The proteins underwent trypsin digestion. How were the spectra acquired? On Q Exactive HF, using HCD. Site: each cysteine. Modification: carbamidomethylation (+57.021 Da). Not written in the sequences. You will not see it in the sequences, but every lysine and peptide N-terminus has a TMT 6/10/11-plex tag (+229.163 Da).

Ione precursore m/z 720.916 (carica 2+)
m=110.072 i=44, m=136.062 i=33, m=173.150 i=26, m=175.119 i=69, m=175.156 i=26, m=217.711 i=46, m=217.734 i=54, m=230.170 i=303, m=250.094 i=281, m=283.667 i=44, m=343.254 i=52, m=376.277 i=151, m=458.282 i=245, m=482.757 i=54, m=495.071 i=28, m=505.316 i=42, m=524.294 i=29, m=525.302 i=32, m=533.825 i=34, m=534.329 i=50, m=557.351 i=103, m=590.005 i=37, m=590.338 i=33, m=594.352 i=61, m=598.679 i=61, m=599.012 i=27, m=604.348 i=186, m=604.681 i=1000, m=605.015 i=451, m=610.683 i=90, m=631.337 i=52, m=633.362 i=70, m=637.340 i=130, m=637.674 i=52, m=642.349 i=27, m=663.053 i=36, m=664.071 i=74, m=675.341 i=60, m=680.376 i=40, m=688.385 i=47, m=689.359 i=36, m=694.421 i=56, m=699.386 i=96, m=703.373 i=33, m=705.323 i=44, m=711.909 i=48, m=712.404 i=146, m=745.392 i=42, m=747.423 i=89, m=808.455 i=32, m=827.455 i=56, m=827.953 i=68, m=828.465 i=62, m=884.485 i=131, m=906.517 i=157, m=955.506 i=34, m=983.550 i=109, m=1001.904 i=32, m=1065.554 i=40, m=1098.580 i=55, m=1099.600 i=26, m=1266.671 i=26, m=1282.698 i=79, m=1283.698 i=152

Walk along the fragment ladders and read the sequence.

Since the precursor at m/z 720.916 has charge 2+, its neutral mass is 1439.817 Da.

The y ladder begins at 19.018 (water plus a proton) and is read from the C-terminus:
y1 376.277: +357.259 = K(+229.16)
y2 505.316: +129.039 = E
y4 747.423: +242.107 = perhaps E + L/I, or N + Q (order unknown)
y5 884.485: +137.062 = H
y6 983.550: +99.065 = V
y7 1098.580: +115.030 = D
Gap from the last y ion to MH+: 342.24 = L/I with the terminal +229.16

b ions read from the N-terminal end; the starting point is a proton (1.007):
b1 343.254: +342.247 = L/I with the terminal +229.16
b2 458.282: +115.028 = D
b3 557.351: +99.069 = V
b5 808.455: +251.104 = perhaps H + N (order unknown)
b7 1065.554: +257.099 = perhaps A + W, or C(+57.02) + P, or E + Q (order unknown)
How far from the last b ion to MH+ minus water? 357.26 = K(+229.16)

Between the cleavages of b 808.455 and y 747.423, by the precursor mass: 114.05 = N
Between the cleavages of b 808.455 and y 505.316, by the precursor mass: 128.06 = Q

The peptide that matches is LDVHNQEK, with a calculated mass of 1439.814 Da. Telling L from I takes more than these masses.

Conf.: confident
Annotation: y1 at 376.277, y2 at 505.316, y4 at 747.423, y5 at 884.485, y6 at 983.550, y7 at 1098.580, b1 at 343.254, b2 at 458.282, b3 at 557.351, b5 at 808.455, b7 at 1065.554, prec-H2O++ at 711.909, prec-NH3++ at 712.404, imm(H) at 110.072, whole tag at 230.170